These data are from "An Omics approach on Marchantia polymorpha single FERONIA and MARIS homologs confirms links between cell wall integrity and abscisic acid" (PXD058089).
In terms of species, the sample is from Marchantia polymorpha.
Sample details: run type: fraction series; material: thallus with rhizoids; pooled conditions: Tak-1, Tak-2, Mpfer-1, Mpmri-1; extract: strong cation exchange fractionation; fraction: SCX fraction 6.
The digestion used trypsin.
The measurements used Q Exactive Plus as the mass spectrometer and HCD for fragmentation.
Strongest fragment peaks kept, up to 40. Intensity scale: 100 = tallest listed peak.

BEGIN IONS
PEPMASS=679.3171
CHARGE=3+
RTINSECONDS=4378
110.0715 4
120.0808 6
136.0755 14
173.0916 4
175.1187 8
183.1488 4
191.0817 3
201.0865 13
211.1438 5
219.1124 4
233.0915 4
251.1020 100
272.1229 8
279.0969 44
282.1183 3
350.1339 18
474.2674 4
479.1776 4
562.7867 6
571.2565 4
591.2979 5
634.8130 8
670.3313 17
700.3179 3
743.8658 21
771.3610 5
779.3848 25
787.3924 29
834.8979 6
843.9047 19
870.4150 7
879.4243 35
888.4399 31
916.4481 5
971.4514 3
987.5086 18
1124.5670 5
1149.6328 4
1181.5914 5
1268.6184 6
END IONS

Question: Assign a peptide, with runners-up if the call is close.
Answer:
  DYAEAFASGHVTPSEVAER, 0.99

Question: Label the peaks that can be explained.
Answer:
251.1020: a2+
279.0969: b2+
879.4243: y17++
888.4399: y8+
787.3924: y7+
779.3848: y15++
743.8658: y14++
843.9047: y16++
987.5086: y9+
350.1339: b3+
670.3313: y13++
136.0755: Y immonium
201.0865: internal AE
175.1187: y1+
272.1229: internal AEA
634.8130: y12++
1268.6184: y12+
562.7867: y10++
834.8979: y16-H2O++
120.0808: F immonium
1181.5914: y11+
591.2979: y11++
1124.5670: y10+
219.1124: internal AF
479.1776: b4+
474.2674: y4+
173.0916: internal AE-CO
110.0715: H immonium
282.1183: internal SGH

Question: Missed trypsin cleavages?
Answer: It has none.